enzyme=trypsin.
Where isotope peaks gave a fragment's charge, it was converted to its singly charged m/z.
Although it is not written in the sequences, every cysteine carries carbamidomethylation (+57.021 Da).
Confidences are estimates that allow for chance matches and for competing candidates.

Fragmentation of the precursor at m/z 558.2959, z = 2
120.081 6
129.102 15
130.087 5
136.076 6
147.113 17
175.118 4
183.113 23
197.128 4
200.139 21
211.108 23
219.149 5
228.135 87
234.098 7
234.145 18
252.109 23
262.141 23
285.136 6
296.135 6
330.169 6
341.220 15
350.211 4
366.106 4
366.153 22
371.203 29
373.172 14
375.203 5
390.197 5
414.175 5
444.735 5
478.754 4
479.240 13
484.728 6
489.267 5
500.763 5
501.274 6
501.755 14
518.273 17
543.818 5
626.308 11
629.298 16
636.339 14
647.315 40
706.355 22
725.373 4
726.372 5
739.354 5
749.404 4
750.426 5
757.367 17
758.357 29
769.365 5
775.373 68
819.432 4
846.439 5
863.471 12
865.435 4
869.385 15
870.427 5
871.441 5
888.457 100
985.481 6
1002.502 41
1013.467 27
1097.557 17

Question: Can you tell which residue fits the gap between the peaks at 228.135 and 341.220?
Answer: Gap 113.085: leucine or isoleucine (L/I), residue mass 113.084.

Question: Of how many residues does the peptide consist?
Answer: A total of 9 residues.

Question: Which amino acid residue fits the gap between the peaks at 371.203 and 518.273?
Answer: They sit 147.070 apart, and that matches phenylalanine (F) (residue mass 147.068).

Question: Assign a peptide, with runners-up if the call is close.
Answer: LNLQEFHSK
ID confidence: near certain, 99%

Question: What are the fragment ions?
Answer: y1 147.113, y2 234.145, y3 371.203, y4 518.273, y5 647.315, y6 775.373, y7 888.457, y7++ 444.735, y8 1002.502, y8++ 501.755, b2 228.135, b3 341.220, y1-H2O 129.102, y1-NH3 130.087, y6-H2O 757.367, y8-NH3 985.481, b2-NH3 211.108, a2 200.139, int(FH) 285.136, int(EFH) 414.175, imm. F 120.081